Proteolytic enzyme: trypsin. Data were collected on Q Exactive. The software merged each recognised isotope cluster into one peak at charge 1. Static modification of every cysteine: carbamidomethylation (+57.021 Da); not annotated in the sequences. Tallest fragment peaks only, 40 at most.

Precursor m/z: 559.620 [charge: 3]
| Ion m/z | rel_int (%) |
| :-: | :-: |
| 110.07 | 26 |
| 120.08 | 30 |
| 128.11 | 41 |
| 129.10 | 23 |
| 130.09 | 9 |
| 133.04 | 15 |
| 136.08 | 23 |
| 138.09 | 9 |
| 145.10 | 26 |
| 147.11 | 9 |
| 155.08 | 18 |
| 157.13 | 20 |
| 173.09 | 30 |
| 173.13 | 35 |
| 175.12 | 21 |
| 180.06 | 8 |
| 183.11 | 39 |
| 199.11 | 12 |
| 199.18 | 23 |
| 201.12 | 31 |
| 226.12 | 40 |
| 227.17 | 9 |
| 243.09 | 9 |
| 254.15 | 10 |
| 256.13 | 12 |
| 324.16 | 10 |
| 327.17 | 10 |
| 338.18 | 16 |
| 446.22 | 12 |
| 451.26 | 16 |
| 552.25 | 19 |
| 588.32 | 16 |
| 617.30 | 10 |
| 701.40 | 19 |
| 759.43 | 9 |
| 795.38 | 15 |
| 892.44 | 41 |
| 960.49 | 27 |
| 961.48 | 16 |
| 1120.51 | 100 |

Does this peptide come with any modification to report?
No, there is none to report.

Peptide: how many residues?
15 amino acid residues.

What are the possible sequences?
VTATAICGSDLHLYR
Confidence: near certain, 99%

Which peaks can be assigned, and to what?
110.07 is H immonium | 133.04 is C(cam) immonium | 136.08 is Y immonium | 145.10 is int(TA-CO) | 155.08 is int(TA-H2O) | 173.09 is int(TA) | 173.13 is a_2 | 175.12 is y_1 | 183.11 is b_2-H2O | 201.12 is b_2 | 254.15 is b_3-H2O | 338.18 is y_2 | 451.26 is y_3 | 552.25 is y_9-NH3(2+) | 588.32 is y_4 | 617.30 is y_10(2+) | 701.40 is y_5 | 960.49 is y_8 | 1120.51 is y_9